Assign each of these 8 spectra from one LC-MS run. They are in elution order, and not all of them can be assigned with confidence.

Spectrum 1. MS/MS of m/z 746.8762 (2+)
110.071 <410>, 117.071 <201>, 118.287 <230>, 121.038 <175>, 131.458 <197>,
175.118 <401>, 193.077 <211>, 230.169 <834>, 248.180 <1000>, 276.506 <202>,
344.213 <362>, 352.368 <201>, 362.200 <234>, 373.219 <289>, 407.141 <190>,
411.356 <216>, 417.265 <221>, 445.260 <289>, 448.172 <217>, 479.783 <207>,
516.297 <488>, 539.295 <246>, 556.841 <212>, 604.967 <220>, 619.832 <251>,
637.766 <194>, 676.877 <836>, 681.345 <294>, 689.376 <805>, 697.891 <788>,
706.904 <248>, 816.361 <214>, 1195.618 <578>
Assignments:
* 175.118 = y1
* 230.169 = tag ion
* 344.213 = b1
* 373.219 = y3
* 417.265 = a2
* 445.260 = b2
* 516.297 = b3
* 539.295 = y5-H3PO4
* 697.891 = parent-H3PO4 2+
Leading candidate: [TMT6plex]-NTAPSRPS[Phospho]PTR
How sure: 0.85
Not ruled out: [TMT6plex]-NTAPS[Phospho]RPSPTR 0.10
Positional isomers that this scan does not fully resolve.
Matched intensity: 34% | Bond coverage: 5 of 10

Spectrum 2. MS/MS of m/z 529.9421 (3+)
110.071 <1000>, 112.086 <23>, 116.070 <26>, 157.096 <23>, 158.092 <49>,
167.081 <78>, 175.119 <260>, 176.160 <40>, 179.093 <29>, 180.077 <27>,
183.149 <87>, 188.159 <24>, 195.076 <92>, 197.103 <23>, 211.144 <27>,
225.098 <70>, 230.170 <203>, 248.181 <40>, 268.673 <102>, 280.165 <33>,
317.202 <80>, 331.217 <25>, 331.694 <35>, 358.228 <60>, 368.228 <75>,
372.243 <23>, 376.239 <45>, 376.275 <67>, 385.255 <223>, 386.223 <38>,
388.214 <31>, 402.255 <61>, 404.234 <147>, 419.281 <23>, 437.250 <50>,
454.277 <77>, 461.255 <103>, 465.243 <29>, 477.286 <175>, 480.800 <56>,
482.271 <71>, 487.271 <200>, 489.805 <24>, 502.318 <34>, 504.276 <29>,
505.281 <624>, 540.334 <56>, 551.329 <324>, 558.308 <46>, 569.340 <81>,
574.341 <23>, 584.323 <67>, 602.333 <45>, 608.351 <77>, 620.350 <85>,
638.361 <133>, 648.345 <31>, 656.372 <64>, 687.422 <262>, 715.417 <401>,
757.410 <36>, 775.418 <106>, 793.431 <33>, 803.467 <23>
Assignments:
* 110.071 = imm(H)
* 112.086 = imm(R-NH3)
* 158.092 = y1-NH3
* 175.119 = y1
* 183.149 = int(PL-CO)
* 211.144 = int(PL)
* 230.170 = tag ion
* 317.202 = b1
* 368.228 = y3-NH3
* 376.239 = a2
* 385.255 = y3
* 386.223 = b2-H2O
* 388.214 = y7-H3PO4 2+
* 404.234 = b2
* 454.277 = y4-H2O
* 461.255 = b7-H3PO4 2+
* 477.286 = a3
* 487.271 = b3-H2O
* 505.281 = b3
* 551.329 = y5-H2O
* 569.340 = y5
* 574.341 = a4
* 584.323 = b4-H2O
* 602.333 = b4
* 638.361 = y6-H3PO4
* 687.422 = a5
* 715.417 = b5
* 775.418 = y7-H3PO4
Leading candidate: [TMT6plex]-SSTPLHS[Phospho]PSPIR
How sure: 0.80
Not ruled out: [TMT6plex]-SSTPLHSPS[Phospho]PIR 0.20
Positional isomers that this scan does not fully resolve.

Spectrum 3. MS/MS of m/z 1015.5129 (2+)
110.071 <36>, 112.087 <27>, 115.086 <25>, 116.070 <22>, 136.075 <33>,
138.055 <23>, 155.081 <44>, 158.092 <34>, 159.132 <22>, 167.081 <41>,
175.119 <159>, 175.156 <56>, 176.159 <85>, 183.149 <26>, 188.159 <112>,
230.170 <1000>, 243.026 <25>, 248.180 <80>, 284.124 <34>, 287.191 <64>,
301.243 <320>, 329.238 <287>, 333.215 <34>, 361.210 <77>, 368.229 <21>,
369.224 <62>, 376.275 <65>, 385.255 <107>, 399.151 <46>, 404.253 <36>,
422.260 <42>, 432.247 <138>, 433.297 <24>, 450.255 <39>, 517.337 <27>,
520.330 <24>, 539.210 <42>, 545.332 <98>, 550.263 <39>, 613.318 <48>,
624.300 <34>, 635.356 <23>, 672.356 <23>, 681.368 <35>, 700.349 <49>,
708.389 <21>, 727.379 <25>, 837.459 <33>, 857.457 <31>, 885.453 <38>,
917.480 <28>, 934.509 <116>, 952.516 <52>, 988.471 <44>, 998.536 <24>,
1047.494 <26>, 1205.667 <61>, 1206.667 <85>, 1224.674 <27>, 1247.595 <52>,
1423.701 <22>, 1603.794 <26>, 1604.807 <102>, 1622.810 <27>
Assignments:
* 112.087 = imm(R-NH3)
* 158.092 = y1-NH3
* 175.119 = y1
* 230.170 = tag ion
* 284.124 = int(PGE)
* 301.243 = a1
* 329.238 = b1
* 368.229 = y3-NH3
* 385.255 = y3
* 399.151 = int(PGED)
* 727.379 = b5
* 837.459 = y8-H3PO4
* 857.457 = a7
* 885.453 = b7
* 934.509 = y9-H3PO4
* 998.536 = b8
* 1205.667 = y12-H3PO4
* 1206.667 = y12-H3PO4 isotope
* 1603.794 = y16-H3PO4
Leading candidate: [TMT6plex]-VPGEDGTLPPTQGS[Phospho]PLR
How sure: 0.75
Not ruled out: [TMT6plex]-VPGEDGTLPPT[Phospho]QGSPLR 0.15
Positional isomers that this scan does not fully resolve.

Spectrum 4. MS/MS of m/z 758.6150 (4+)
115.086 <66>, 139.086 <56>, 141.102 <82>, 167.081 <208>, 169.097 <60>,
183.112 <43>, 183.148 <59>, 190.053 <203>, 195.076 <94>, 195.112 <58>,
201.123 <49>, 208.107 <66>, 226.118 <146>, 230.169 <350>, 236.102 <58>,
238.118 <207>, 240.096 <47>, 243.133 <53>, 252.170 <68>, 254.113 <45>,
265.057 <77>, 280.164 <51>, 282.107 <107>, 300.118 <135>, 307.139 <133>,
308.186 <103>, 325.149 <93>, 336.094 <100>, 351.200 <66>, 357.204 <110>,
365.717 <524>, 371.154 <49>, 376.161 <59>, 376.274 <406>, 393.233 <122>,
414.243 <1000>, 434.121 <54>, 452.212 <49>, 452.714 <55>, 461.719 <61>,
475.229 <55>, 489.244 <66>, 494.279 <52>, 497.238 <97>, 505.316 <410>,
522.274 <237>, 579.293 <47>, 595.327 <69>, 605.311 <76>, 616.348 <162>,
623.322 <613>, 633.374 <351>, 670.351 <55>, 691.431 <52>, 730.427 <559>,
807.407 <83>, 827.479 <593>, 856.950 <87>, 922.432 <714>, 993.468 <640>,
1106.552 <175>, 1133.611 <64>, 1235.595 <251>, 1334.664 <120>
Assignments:
* 141.102 = int(PA-CO)
* 169.097 = int(PA)
* 195.112 = int(PP)
* 226.118 = int(PQ)
* 230.169 = tag ion
* 243.133 = int(IE)
* 265.057 = int(S[Phospho]P)
* 282.107 = int(PSD-H2O)
* 300.118 = int(PSD)
* 308.186 = y3-H2O 2+
* 336.094 = int(S[Phospho]PA)
* 357.204 = y4-NH3 2+
* 365.717 = y4 2+
* 371.154 = int(PSDA)
* 376.274 = y1
* 393.233 = b1
* 414.243 = y5 2+
* 452.212 = int(PPQE)
* 494.279 = a2
* 505.316 = y2
* 522.274 = b2
* 595.327 = a3
* 605.311 = b3-H2O
* 616.348 = y3-NH3
* 623.322 = b3
* 633.374 = y3
* 730.427 = y4
* 807.407 = b5
* 827.479 = y5
* 922.432 = b6
* 993.468 = b7
* 1106.552 = b8
* 1235.595 = b9
* 1334.664 = b10
Leading candidate: [TMT6plex]-YETPSDAIEVIS[Phospho]PASS[Phospho]PAPPQEK[TMT6plex]
How sure: 0.60
Not ruled out: [TMT6plex]-YETPSDAIEVISPAS[Phospho]S[Phospho]PAPPQEK[TMT6plex] 0.20; [TMT6plex]-YETPSDAIEVIS[Phospho]PAS[Phospho]SPAPPQEK[TMT6plex] 0.20
Positional isomers that this scan does not fully resolve.

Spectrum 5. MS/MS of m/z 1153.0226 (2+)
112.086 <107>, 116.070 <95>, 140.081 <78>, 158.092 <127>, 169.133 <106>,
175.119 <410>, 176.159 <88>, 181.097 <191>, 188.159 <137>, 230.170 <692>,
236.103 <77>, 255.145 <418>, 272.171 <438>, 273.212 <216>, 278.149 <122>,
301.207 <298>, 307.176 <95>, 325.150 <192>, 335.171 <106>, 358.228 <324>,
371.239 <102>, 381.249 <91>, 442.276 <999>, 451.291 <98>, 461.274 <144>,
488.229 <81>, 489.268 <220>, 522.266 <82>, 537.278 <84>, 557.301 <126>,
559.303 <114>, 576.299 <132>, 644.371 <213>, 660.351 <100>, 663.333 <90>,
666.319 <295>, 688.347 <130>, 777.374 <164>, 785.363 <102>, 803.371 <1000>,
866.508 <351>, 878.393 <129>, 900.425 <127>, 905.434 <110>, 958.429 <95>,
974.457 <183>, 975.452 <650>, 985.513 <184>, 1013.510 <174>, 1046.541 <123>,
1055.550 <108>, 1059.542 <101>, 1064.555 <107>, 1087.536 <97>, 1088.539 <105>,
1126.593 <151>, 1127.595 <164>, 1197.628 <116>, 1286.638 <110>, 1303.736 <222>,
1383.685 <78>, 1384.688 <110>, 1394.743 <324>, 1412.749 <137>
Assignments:
* 112.086 = imm(R-NH3)
* 158.092 = y1-NH3
* 175.119 = y1
* 230.170 = tag ion
* 255.145 = y2-NH3
* 272.171 = y2
* 273.212 = a1
* 301.207 = b1
* 358.228 = b2
* 371.239 = y3
* 442.276 = y4
* 461.274 = a3
* 489.268 = b3
* 557.301 = y5
* 576.299 = b4
* 663.333 = b5
* 777.374 = b6
* 866.508 = y8
* 905.434 = b7
* 974.457 = b8-H3PO4
* 1087.536 = b9-H3PO4
* 1088.539 = b9-H3PO4 isotope
Leading candidate: [TMT6plex]-AGMSSNQS[Phospho]ISS[Phospho]PVLDAVPR
How sure: 0.65
Not ruled out: [TMT6plex]-AGMSSNQSIS[Phospho]S[Phospho]PVLDAVPR 0.15; [TMT6plex]-AGMSSNQS[Phospho]IS[Phospho]SPVLDAVPR 0.10
Positional isomers that this scan does not fully resolve.

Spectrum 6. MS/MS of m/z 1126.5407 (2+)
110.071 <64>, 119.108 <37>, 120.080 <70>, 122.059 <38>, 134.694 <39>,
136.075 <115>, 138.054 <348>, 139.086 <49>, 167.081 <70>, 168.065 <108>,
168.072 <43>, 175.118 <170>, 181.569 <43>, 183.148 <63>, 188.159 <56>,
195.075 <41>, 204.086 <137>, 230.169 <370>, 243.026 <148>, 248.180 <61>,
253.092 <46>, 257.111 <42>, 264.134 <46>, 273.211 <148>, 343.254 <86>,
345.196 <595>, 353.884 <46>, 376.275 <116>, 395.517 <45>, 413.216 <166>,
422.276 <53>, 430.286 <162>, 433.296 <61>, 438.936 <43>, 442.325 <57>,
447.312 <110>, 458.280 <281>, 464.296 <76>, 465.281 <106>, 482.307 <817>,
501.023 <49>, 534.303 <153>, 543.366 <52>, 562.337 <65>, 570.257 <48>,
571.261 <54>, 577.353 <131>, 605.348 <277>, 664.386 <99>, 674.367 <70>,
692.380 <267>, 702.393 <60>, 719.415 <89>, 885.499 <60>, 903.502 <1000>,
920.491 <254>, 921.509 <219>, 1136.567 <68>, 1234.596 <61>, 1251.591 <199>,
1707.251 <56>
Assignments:
* 120.080 = imm(F)
* 175.118 = y1
* 230.169 = tag ion
* 345.196 = b1
* 430.286 = a2
* 458.280 = b2
* 464.296 = y4-H2O
* 465.281 = y4-NH3
* 482.307 = y4
* 577.353 = a3
* 605.348 = b3
* 664.386 = a4
* 674.367 = b4-H2O
* 692.380 = b4
* 719.415 = y7-H3PO4
* 903.502 = y9-H3PO4
* 920.491 = b6
* 1136.567 = b8
* 1234.596 = y12-H3PO4
* 1251.591 = b9
Leading candidate: [TMT6plex]-DLFSLDSEDPSPAS[Phospho]PPLR
How sure: 0.90
Not ruled out: [TMT6plex]-DLFSLDSEDPS[Phospho]PASPPLR 0.10
Positional isomers that this scan does not fully resolve.
Matched intensity: 61% | Bond coverage: 9 of 17

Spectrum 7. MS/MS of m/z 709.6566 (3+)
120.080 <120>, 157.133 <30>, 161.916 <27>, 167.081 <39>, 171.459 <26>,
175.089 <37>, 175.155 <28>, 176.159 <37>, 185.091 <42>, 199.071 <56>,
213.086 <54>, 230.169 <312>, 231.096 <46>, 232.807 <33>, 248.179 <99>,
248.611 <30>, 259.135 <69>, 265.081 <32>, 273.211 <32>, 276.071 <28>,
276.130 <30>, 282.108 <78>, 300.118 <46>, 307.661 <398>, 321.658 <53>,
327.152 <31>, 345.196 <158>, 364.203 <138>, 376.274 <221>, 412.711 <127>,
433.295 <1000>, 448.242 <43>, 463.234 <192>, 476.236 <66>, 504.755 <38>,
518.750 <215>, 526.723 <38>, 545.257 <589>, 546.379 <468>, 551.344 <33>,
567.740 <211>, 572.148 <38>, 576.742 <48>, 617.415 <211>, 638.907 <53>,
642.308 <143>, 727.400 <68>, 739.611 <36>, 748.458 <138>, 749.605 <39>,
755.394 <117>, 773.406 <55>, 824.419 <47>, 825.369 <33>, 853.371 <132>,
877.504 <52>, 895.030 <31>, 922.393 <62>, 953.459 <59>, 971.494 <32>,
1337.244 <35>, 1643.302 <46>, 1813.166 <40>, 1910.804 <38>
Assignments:
* 213.086 = int(ET-H2O)
* 230.169 = tag ion
* 231.096 = int(ET)
* 345.196 = b1
* 376.274 = y1
* 433.295 = y2
* 448.242 = a2
* 476.236 = b2
* 545.257 = b3-H3PO4
* 546.379 = y3
* 617.415 = y4
* 642.308 = b4-H3PO4
* 748.458 = y5
* 755.394 = b5-H3PO4
* 853.371 = b5
* 877.504 = y6
* 922.393 = b6-H3PO4
Leading candidate: [TMT6plex]-DMS[Phospho]PLS[Phospho]ETEMALGK[TMT6plex]
How sure: 0.80
Not ruled out: [TMT6plex]-DMS[Phospho]PLSET[Phospho]EMALGK[TMT6plex] 0.20
Positional isomers that this scan does not fully resolve.

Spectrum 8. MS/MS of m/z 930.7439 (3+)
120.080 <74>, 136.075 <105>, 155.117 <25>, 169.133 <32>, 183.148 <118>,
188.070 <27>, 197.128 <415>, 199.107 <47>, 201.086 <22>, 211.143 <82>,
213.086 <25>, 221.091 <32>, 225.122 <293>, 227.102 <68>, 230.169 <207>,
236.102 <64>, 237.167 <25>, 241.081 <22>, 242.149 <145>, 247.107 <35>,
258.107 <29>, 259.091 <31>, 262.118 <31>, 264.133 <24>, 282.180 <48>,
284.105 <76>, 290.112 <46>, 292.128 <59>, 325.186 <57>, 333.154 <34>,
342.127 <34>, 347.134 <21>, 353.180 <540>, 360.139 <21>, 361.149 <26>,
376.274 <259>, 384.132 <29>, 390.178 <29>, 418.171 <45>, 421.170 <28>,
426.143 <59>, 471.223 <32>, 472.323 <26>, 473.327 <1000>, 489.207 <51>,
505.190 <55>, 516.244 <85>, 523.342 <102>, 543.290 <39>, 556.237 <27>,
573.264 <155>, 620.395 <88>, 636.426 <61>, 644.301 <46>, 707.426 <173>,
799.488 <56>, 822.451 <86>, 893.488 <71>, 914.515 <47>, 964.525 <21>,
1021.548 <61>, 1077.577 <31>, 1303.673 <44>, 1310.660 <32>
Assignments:
* 120.080 = imm(F)
* 136.075 = imm(Y)
* 183.148 = int(PL-CO)
* 201.086 = int(AE)
* 211.143 = int(PL)
* 221.091 = int(YG)
* 225.122 = b2-H3PO4
* 230.169 = tag ion
* 237.167 = y2 2+
* 241.081 = int(EE-H2O)
* 242.149 = int(LQ)
* 258.107 = int(GAE)
* 259.091 = int(EE)
* 264.133 = int(QY-CO)
* 282.180 = int(PLA)
* 292.128 = int(QY)
* 353.180 = b3-H3PO4
* 376.274 = y1
* 421.170 = int(YGAE)
* 473.327 = y2
* 516.244 = b4-H3PO4
* 573.264 = b5-H3PO4
* 620.395 = y3
* 644.301 = b6-H3PO4
* 707.426 = y4
* 822.451 = y5
* 893.488 = y6
* 964.525 = y7
* 1021.548 = y8
* 1310.660 = y11-H2O
Leading candidate: [Acetyl]-S[Phospho]LQYGAEET[Phospho]PLAGSYGAADSFPK[TMT6plex]
How sure: 0.55
Not ruled out: [Acetyl]-S[Phospho]LQYGAEETPLAGS[Phospho]YGAADSFPK[TMT6plex] 0.40
Positional isomers that this scan does not fully resolve.

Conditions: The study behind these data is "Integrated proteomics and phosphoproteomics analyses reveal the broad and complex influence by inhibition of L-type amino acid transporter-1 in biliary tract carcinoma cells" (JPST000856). The sample was obtained from Homo sapiens. Sample conditions: strain: KKU-213; material: biliary tract cancer cells; extract: IMAC phosphopeptide enrichment. Digested with trypsin. Acquisition was done on Q Exactive.